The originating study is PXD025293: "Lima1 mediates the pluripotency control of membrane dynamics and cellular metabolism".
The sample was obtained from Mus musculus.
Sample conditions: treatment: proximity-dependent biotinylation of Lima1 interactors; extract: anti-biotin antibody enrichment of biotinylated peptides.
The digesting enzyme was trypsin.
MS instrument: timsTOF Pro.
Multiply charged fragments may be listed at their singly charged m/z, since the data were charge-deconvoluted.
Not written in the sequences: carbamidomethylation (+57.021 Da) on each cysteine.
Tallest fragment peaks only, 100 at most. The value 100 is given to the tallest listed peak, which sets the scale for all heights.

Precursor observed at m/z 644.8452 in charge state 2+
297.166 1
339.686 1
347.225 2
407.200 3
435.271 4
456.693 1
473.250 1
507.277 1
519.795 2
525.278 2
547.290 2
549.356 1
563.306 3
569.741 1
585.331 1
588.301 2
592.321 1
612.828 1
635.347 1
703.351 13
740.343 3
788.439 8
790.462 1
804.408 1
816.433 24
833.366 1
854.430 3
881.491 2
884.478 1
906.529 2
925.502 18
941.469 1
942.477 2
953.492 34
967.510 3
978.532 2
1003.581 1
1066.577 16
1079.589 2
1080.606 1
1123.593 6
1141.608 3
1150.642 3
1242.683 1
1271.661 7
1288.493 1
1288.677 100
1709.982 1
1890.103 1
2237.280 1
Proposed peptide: YSRPAQLHIGF (confidence 0.99)
Mods: none | Molecular formula: C60H89N17O15 | Precursor error: +2.7 ppm | Explained intensity: 78% | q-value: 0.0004 | From protein: Ubiquitin-like modifier-activating enzyme 1 (Uba1, Q02053) | Location: 323-333 | Observed mass: 1287.676 Da | Peptide ends: one end was not made by the enzyme | Stretches of unproven order: P4-Q6
Annotated peaks:
ion	m/z
y4	473.250
y9^2+	519.795
y10^2+	563.306
b3	407.200
b6	703.351
b7	816.433
b8	953.492
b9	1066.577
b10	1123.593
b9-NH3^2+	525.278
a7	788.439
a8	925.502
parent	1288.677